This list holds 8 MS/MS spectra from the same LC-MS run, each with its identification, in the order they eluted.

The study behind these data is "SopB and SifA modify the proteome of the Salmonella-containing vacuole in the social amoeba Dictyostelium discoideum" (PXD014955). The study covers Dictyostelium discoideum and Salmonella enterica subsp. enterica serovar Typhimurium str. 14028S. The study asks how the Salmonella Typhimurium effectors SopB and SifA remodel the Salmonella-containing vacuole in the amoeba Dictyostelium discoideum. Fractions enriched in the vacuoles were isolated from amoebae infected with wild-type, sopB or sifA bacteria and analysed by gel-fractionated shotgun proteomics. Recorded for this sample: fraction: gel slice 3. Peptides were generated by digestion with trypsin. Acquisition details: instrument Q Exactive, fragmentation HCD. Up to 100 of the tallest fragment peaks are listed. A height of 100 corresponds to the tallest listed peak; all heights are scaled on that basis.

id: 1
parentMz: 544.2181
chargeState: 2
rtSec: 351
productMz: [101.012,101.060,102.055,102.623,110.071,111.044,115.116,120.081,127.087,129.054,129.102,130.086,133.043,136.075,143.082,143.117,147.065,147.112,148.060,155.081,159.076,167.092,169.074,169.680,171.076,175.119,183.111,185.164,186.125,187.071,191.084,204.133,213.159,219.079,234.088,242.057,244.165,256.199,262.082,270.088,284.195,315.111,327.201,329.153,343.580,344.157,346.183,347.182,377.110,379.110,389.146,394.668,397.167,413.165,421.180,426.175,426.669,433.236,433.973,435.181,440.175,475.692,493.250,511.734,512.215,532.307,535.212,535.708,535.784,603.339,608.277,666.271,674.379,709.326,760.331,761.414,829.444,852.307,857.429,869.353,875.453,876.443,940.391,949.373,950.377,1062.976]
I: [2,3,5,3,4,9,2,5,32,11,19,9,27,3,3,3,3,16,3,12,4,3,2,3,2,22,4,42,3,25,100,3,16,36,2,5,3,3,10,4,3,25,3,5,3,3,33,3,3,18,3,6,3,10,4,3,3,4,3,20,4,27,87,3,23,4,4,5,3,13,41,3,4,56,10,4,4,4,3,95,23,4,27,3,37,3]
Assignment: M[Oxidation]AC[Carbamidomethyl]TDFGNR (prob. 99%)
Bond coverage: 7 of 8
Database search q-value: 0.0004
Annotation: 120.081 imm F, 133.043 imm C(cam), 155.081 b_2-CH4SO, 175.119 y_1, 191.084 a_2, 219.079 b_2, 315.111 b_3-CH4SO, 329.153 y_3-NH3, 346.183 y_3, 377.110 internal C[Carbamidomethyl]TD, 379.110 b_3, 426.175 y_7-H2O++, 426.669 y_7-NH3++, 435.181 y_7++, 493.250 y_4, 512.215 prec-CH4SO++, 535.212 prec-H2O++, 535.708 prec-NH3++, 608.277 y_5, 709.326 y_6, 869.353 y_7, 940.391 y_8

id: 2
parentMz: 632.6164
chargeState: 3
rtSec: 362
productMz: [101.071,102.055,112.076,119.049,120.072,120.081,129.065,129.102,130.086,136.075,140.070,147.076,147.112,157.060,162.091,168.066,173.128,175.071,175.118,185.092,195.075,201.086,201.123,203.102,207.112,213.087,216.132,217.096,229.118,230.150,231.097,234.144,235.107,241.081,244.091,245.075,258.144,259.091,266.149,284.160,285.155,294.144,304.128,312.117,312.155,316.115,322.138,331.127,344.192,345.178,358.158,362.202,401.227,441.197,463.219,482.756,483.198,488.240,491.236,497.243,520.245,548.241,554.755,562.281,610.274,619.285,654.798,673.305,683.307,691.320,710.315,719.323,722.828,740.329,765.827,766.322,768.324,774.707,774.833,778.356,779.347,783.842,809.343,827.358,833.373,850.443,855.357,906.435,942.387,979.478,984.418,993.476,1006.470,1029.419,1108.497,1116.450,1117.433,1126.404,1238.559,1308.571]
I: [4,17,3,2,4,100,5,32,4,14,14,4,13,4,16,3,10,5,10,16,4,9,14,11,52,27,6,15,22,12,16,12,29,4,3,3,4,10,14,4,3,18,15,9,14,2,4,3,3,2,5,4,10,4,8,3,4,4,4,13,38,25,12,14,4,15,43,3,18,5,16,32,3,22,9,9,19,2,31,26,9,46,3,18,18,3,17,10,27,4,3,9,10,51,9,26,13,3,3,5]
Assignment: ETVEEAEDSKSEAEQSK (prob. 99%)
Bond coverage: 15 of 16
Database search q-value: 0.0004
Annotation: 101.071 imm Q, 102.055 a_1, 129.102 y_1-H2O, 130.086 y_1-NH3, 147.112 y_1, 203.102 a_2, 213.087 b_2-H2O, 216.132 y_2-H2O, 231.097 b_2, 234.144 y_2, 312.155 b_3-H2O, 316.115 internal AED, 344.192 y_3-H2O, 345.178 y_3-NH3, 358.158 internal VEE, 362.202 y_3, 441.197 b_4-H2O, 488.240 y_9-H2O++, 491.236 y_4, 497.243 y_9++, 554.755 y_10++, 562.281 y_5, 610.274 y_11-H2O++, 619.285 y_11++, 654.798 y_12++, 673.305 y_6-H2O, 691.320 y_6, 710.315 y_13-H2O++, 719.323 y_13++, 774.833 y_14-H2O++, 778.356 y_7, 783.842 y_14++, 833.373 y_15++, 906.435 y_8, 993.476 y_9, 1108.497 y_10, 1308.571 y_12

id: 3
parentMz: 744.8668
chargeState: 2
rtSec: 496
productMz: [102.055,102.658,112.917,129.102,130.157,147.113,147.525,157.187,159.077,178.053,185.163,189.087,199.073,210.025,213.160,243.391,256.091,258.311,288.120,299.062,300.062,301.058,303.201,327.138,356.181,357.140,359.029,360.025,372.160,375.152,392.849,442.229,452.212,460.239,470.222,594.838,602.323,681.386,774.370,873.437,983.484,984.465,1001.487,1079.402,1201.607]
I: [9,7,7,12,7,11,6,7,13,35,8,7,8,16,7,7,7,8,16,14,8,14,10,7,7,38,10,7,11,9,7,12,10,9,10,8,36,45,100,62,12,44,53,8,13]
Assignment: TGESIQVGDGNQGVK (prob. 99%)
Bond coverage: 9 of 14
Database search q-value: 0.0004
Annotation: 102.055 imm E, 129.102 y_1-H2O, 147.113 y_1, 159.077 b_2, 288.120 b_3, 303.201 y_3, 357.140 b_4-H2O, 375.152 b_4, 470.222 b_5-H2O, 602.323 y_6, 774.370 y_8, 873.437 y_9, 983.484 y_10-H2O, 984.465 y_10-NH3, 1001.487 y_10, 1201.607 y_12

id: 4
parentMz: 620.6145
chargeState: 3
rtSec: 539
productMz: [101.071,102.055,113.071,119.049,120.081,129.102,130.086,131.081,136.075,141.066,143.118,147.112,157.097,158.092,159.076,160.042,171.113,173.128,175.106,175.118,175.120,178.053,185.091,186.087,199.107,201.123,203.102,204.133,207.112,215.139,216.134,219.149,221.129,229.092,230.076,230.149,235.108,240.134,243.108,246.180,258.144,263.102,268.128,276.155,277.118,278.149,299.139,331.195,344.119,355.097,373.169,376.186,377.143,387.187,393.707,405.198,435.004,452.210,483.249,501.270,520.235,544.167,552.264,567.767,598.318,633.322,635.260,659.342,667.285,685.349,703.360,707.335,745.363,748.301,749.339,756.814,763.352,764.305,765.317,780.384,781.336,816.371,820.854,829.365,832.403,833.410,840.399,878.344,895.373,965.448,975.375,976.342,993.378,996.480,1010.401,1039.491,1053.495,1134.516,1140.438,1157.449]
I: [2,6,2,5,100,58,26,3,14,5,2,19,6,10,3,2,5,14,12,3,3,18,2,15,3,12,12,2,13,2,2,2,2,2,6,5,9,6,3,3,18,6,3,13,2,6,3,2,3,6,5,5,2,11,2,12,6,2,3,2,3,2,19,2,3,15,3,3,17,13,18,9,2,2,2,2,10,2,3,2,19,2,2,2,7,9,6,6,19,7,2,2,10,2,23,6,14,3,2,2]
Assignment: TTKPTSSFDNNDFEEK (prob. 99%)
Bond coverage: 11 of 15
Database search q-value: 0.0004
Annotation: 102.055 imm E, 120.081 imm F, 129.102 y_1-H2O, 130.086 y_1-NH3, 147.112 y_1, 157.097 b_3-H2O++, 171.113 internal PT-CO, 175.106 a_2, 185.091 b_2-H2O, 199.107 internal PT, 203.102 b_2, 207.112 internal SF-CO, 229.092 internal NN, 230.076 internal DN, 230.149 internal TK, 235.108 internal SF, 258.144 y_2-H2O, 263.102 internal FD, 276.155 y_2, 277.118 internal FE, 331.195 b_3, 344.119 internal DNN, 373.169 internal PTSS, 377.143 internal FDN, 387.187 y_3-H2O, 405.198 y_3, 520.235 internal PTSSF, 552.264 y_4, 598.318 b_6-H2O, 635.260 internal PTSSFD, 667.285 y_5, 685.349 b_7-H2O, 703.360 b_7, 756.814 y_13-NH3++, 764.305 y_6-NH3, 765.317 y_13++, 781.336 y_6, 820.854 y_14-NH3++, 829.365 y_14++, 832.403 b_8-H2O, 833.410 b_8-NH3, 878.344 y_7-NH3, 895.373 y_7, 965.448 b_9, 993.378 y_8-NH3, 1010.401 y_8, 1140.438 y_9-NH3

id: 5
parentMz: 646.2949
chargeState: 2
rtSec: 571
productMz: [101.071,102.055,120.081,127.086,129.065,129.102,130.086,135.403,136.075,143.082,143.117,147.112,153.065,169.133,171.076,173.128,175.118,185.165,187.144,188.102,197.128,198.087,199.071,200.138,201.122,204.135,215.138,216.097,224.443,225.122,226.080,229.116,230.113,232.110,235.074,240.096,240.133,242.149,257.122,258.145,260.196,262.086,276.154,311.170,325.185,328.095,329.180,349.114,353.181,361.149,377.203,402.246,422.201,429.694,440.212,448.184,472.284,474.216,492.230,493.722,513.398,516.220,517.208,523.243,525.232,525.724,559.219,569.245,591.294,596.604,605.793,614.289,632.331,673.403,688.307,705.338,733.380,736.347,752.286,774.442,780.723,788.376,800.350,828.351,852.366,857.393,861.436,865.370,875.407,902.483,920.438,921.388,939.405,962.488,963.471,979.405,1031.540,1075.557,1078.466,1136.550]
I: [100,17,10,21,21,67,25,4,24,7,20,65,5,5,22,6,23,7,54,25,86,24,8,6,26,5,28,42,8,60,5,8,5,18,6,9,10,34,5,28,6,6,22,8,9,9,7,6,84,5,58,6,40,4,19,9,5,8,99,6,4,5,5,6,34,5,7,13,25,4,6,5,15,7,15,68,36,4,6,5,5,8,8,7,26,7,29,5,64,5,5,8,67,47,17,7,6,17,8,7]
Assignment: [Gln->pyro-Glu]-QLQSM[Oxidation]NVDTEK (prob. 99%)
Bond coverage: 9 of 10
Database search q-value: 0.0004
Annotation: 101.071 imm Q, 102.055 imm E, 129.102 y_1-H2O, 130.086 y_1-NH3, 147.112 y_1, 188.102 internal QS-CO, 197.128 a_2, 198.087 internal QS-H2O, 216.097 internal QS, 225.122 b_2, 235.074 internal SM[Oxidation], 242.149 internal LQ, 258.145 y_2-H2O, 262.086 internal M[Oxidation]N, 276.154 y_2, 311.170 internal LQS-H2O, 325.185 a_3, 329.180 internal LQS, 349.114 internal SM[Oxidation]N, 353.181 b_3, 377.203 y_3, 422.201 b_4-H2O, 440.212 b_4, 448.184 internal SM[Oxidation]NV, 474.216 y_4-H2O, 492.230 y_4, 525.232 y_9-H2O++, 525.724 y_9-NH3++, 591.294 y_5, 688.307 y_6-NH3, 705.338 y_6, 788.376 y_7-CH4SO, 800.350 b_7, 852.366 y_7, 875.407 y_8-CH4SO, 921.388 y_8-H2O, 939.405 y_8

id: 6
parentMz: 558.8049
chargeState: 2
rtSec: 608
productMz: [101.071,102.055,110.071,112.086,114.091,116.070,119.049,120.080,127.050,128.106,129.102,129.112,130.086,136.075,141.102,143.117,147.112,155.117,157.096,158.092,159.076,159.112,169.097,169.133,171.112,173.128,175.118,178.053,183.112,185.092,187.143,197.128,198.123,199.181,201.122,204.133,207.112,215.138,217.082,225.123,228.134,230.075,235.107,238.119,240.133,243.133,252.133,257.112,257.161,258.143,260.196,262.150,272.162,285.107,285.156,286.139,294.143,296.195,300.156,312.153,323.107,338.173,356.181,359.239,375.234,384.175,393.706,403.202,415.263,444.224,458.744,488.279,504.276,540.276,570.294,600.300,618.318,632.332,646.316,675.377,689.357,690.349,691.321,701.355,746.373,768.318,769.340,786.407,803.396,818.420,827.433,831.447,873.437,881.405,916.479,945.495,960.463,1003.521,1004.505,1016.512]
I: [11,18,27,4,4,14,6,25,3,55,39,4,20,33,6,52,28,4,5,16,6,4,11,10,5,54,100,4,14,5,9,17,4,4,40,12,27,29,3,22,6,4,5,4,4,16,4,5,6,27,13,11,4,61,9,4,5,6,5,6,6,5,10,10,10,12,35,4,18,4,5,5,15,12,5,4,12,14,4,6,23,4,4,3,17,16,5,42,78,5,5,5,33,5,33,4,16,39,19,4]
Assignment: ISLGNQELSR (prob. 99%)
Bond coverage: 9 of 9
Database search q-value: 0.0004
Annotation: 101.071 imm Q, 102.055 imm E, 112.086 imm R-NH3, 129.112 imm R, 158.092 y_1-NH3, 173.128 a_2, 175.118 y_1, 183.112 b_2-H2O, 201.122 b_2, 240.133 internal SLG-H2O, 258.143 internal SLG, 262.150 y_2, 285.156 internal LGN, 296.195 b_3-H2O, 375.234 y_3, 458.744 y_8++, 504.276 y_4, 632.332 y_5, 746.373 y_6, 803.396 y_7, 916.479 y_8, 1003.521 y_9

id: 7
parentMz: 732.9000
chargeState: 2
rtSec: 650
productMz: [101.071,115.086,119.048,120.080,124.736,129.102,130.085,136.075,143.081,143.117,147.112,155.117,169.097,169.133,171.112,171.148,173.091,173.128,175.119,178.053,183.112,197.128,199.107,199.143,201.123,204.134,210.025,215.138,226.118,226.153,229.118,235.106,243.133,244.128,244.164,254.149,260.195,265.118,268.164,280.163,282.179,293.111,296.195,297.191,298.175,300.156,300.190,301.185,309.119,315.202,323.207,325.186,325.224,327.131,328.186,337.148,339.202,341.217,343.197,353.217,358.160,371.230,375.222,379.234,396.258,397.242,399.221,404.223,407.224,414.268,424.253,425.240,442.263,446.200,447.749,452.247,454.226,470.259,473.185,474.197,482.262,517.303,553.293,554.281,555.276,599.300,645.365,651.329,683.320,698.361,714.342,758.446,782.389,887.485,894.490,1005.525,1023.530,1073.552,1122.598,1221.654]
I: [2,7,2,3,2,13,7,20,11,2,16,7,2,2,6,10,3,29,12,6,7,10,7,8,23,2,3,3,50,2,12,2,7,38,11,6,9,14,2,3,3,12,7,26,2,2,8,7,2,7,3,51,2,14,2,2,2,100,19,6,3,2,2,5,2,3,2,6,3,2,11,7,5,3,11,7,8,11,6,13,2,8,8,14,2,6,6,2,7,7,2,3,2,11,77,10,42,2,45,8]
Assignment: AATVVEPVVEEPPK (prob. 99%)
Bond coverage: 11 of 13
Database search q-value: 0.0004
Annotation: 115.086 a_2, 129.102 y_1-H2O, 130.085 y_1-NH3, 143.081 b_2, 147.112 y_1, 169.133 internal PV-CO, 171.148 internal VV-CO, 173.091 internal AT, 173.128 internal TV-CO, 183.112 internal TV-H2O, 197.128 internal PV, 199.143 internal VV, 201.123 internal TV, 226.118 b_3-H2O, 226.153 y_2-H2O, 229.118 internal VE, 244.128 b_3, 244.164 y_2, 282.179 internal TVV-H2O, 296.195 internal PVV, 300.190 internal TVV, 315.202 a_4, 323.207 y_3-H2O, 325.186 b_4-H2O, 328.186 internal VVE, 341.217 y_3, 343.197 b_4, 358.160 internal VEE, 371.230 internal ATVV, 399.221 y_7++, 414.268 a_5, 424.253 b_5-H2O, 425.240 internal VVEP, 442.263 b_5, 447.749 y_8++, 452.247 y_4-H2O, 470.259 y_4, 553.293 b_6-H2O, 554.281 internal PVVEE, 599.300 y_5, 651.329 internal PVVEEP, 894.490 y_8, 1005.525 y_9-H2O, 1023.530 y_9, 1122.598 y_10

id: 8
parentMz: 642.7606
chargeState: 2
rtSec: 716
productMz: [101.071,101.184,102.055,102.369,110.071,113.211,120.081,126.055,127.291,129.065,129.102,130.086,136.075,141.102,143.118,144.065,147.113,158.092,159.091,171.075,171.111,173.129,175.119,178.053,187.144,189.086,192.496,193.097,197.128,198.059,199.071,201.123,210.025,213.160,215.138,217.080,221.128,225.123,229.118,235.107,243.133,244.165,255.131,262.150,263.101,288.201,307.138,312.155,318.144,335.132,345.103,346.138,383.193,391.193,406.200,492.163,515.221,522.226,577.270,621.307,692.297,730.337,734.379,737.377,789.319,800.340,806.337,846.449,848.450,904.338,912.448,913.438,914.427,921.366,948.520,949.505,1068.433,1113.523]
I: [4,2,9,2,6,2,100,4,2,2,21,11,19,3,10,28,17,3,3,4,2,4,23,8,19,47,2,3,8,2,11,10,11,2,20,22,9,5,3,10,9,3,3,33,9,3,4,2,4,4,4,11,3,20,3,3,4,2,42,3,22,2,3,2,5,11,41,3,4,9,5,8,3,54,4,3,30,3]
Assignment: DTFDNDWESR (prob. 99%)
Bond coverage: 8 of 9
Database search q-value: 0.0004
Annotation: 102.055 imm E, 120.081 imm F, 158.092 y_1-NH3, 159.091 imm W, 175.119 y_1, 189.086 a_2, 199.071 b_2-H2O, 217.080 b_2, 235.107 internal FD-CO, 262.150 y_2, 263.101 internal FD, 345.103 internal DND, 346.138 b_3-H2O, 391.193 y_3, 577.270 y_4, 692.297 y_5, 789.319 y_6-NH3, 806.337 y_6, 904.338 y_7-NH3, 921.366 y_7, 1068.433 y_8